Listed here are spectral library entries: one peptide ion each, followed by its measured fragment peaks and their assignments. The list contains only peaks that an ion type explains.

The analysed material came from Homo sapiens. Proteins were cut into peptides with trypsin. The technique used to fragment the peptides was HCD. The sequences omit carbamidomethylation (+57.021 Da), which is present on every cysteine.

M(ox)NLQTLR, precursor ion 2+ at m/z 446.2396
517.310,100.0 "y4";
630.394,69.1 "y5";
389.251,60.0 "y3";
175.119,35.6 "y1";
500.284,35.5 "y4-NH3";
744.437,31.9 "y6";
262.086,28.4 "b2";
288.203,16.7 "y2";
375.170,16.3 "b3";
499.300,15.4 "y4-H2O";
198.088,13.6 "b2-CH4SO";
245.059,11.2 "b2-NH3";
727.410,11.1 "y6-NH3";
311.172,10.4 "b3-CH4SO";
414.240,8.0 "precursor-CH4SO^2";
437.727,7.5 "precursor-NH3^2";
358.143,7.3 "b3-NH3";
271.177,4.7 "y2-NH3"
Match probability: 99%

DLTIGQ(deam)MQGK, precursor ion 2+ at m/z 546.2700
649.298,100.0 "y6";
201.123,97.3 "a2";
312.155,41.5 "b3-H2O";
762.382,41.1 "y7";
863.431,41.1 "y8";
229.118,40.9 "b2";
187.144,34.4 "int(LT-CO)";
330.165,29.2 "b3";
463.233,17.4 "y4";
215.139,12.6 "int(LT)";
204.134,12.0 "y2";
332.193,11.6 "y3";
425.238,7.6 "b4-H2O";
129.102,7.4 "y1-H2O";
315.164,7.4 "y3-NH3";
592.278,7.0 "y5";
537.270,5.5 "precursor-H2O^2";
314.184,5.2 "y3-H2O";
260.106,5.0 "int(MQ)";
632.276,4.2 "y6-NH3";
197.129,4.2 "int(LT-H2O)";
423.216,3.2 "y8-H2O^2";
318.110,3.1 "int(GQ(deam)M)";
186.087,3.0 "int(QG)";
845.413,2.7 "y8-H2O";
302.171,2.7 "a3"
Match probability: 90%